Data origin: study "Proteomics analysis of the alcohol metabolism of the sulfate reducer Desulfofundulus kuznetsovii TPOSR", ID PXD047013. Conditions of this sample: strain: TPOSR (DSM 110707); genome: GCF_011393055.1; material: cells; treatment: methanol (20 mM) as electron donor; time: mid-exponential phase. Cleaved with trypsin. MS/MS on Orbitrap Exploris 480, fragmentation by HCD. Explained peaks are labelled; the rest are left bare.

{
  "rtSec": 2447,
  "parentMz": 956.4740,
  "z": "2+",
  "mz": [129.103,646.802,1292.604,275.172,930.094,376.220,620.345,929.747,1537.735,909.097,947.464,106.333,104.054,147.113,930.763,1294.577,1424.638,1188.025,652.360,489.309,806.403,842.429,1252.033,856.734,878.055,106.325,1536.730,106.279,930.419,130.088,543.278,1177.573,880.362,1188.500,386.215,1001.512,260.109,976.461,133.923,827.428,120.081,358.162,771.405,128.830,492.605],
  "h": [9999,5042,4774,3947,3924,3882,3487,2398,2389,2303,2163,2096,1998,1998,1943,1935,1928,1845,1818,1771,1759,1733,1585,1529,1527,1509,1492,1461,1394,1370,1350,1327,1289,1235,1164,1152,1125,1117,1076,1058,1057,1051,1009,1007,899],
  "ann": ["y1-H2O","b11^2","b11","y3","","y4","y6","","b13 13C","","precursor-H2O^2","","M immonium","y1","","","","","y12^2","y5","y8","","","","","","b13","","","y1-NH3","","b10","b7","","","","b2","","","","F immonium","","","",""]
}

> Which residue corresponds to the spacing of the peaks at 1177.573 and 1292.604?
The gap comes to 115.031. The residue that fits is aspartate (D), residue mass 115.027.

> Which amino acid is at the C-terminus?
Lysine (K)

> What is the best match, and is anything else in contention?
MQFSDRDILADMLTGAK
Confidence: 99%

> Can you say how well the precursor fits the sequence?
Theoretical m/z = 956.4688, thus error = +5.5 ppm.

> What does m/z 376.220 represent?
Ion: y4. m/z: 376.220. Corresponds to the last 4 residues (TGAK), charge 1+.

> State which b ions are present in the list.
b2, b7, b10, b11 and b13.